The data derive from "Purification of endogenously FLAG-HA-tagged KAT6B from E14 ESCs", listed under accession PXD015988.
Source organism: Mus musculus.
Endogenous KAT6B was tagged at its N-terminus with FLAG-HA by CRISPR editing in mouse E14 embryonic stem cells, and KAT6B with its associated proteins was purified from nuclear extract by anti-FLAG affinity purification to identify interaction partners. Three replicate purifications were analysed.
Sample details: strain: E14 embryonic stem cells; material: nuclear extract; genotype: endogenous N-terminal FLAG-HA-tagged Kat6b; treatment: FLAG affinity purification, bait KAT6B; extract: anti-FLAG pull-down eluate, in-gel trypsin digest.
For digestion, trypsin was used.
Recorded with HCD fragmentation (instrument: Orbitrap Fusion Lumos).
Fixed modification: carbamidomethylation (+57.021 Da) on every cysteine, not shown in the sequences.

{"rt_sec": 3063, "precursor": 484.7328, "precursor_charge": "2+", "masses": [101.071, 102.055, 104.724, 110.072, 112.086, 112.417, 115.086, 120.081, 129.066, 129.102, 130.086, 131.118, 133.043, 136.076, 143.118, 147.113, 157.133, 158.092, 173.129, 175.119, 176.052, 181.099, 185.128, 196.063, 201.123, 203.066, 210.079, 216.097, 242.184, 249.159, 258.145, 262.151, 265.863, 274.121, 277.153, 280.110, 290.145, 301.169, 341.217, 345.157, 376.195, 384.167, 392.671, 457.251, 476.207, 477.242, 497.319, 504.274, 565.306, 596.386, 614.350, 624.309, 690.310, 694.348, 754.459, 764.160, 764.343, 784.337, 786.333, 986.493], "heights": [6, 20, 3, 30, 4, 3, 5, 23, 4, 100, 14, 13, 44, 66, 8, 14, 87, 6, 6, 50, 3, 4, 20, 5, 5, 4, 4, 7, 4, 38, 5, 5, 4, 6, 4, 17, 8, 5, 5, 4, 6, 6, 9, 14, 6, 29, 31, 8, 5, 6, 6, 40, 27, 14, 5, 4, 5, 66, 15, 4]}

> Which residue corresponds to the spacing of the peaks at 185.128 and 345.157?
Gap 160.029: cysteine (C) with carbamidomethylation, residue mass 160.031.

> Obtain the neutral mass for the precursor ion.
A neutral mass of 967.451 Da follows from (m/z − 1.00728) × 2.

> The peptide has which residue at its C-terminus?
R (arginine).

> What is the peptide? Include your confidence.
ALCFTNSR 99%

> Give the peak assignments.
{"y1": 175.119, "y2": 262.151, "y3": 376.195, "y4": 477.242, "y5": 624.309, "y6": 784.337, "y6 2+": 392.671, "b2": 185.128, "b3": 345.157, "y1-NH3": 158.092, "a2": 157.133, "Imm-R-NH3": 112.086, "Imm-F": 120.081, "Imm-C(cam)": 133.043}

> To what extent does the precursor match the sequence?
The theoretical m/z is 484.7346, which gives an error of -3.6 ppm.